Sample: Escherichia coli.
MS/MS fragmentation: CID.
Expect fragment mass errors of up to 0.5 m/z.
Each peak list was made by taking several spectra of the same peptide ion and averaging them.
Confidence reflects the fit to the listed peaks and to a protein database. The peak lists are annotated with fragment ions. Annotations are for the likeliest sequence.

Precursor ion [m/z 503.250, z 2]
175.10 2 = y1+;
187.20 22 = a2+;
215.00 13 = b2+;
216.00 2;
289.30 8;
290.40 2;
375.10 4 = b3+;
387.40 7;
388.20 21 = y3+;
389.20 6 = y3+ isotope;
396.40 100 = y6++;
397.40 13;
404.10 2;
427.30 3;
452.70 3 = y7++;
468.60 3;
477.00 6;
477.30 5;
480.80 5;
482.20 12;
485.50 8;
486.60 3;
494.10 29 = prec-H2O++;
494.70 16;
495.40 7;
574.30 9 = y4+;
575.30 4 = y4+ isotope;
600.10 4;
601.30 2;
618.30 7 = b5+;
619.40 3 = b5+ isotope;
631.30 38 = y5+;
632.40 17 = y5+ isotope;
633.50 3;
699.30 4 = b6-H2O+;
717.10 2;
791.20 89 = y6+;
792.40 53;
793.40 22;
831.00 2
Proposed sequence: TLC[Carbamidomethyl]GWVNR
Confidence: confident, 99%
Elemental formula: C43H68N14O12S | Protein: Aspartate--tRNA ligase (aspS, P21889) | Protein positions: 19-26 | Stretches of unproven order: V6-N7